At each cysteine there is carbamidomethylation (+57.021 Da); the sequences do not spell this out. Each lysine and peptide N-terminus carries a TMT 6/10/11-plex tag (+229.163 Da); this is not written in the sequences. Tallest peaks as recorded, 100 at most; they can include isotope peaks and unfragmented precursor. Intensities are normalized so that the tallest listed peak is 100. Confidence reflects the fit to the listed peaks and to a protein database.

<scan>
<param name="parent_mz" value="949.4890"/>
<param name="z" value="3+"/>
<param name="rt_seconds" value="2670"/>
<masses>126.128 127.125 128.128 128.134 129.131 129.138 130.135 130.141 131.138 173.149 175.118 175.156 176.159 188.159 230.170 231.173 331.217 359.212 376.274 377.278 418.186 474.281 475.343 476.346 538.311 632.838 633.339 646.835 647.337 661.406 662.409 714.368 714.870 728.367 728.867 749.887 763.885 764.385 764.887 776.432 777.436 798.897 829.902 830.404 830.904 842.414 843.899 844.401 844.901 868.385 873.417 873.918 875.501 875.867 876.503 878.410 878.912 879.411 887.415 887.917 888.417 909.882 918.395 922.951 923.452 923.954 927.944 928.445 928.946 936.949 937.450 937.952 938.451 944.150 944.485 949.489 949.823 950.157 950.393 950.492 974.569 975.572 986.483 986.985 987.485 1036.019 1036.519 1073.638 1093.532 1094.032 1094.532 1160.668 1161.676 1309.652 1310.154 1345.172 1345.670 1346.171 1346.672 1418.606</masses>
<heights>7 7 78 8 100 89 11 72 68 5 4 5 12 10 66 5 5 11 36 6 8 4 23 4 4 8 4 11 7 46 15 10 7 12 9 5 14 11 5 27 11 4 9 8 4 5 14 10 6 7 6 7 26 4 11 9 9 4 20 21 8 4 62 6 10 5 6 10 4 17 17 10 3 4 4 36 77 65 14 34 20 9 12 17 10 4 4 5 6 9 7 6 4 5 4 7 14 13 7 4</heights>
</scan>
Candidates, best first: no reliable match
Precursor neutral mass: 2845.445 Da

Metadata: The sample originates from Mus musculus. Sample details: material: CD4+ T cell blasts; extract: streptavidin affinity purification; mixed: p110δ-AviTag vs control pull-down, unstimulated vs TCR-stimulated. Digested with trypsin. Measured on Q Exactive Plus (HCD).